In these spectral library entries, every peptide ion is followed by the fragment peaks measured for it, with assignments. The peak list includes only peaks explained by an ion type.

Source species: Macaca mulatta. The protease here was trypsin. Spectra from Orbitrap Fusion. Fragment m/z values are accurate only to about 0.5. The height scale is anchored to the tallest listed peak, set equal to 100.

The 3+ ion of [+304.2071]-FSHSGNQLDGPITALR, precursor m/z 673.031
(460.3 8) "y4",(467.8 21) "b6(2+)",(521.2 12) "b2-H2O",(522.8 8) "y15(3+) or b7-H2O(2+)",(531.7 89) "b7(2+)",
(539.3 15) "b2",(588.3 71) "b8(2+)",(645.8 84) "b9(2+)",(648.3 15) "a3",(652.4 10) "y6-H2O",
(658.3 13) "b3-H2O",(667.0 31) "prec-H2O(3+)",(676.4 7) "b3",(727.4 89) "y7",(728.4 31) "y7 13C",
(779.4 10) "b12(2+)",(842.4 100) "y8",(865.5 6) "b14(2+)",(921.9 7) "b15(2+)",(934.4 6) "b6",
(955.6 44) "y9",(956.5 12) "y9 13C",(1083.6 9) "y10",(1254.8 6) "y12"
Assignment confidence: 0.99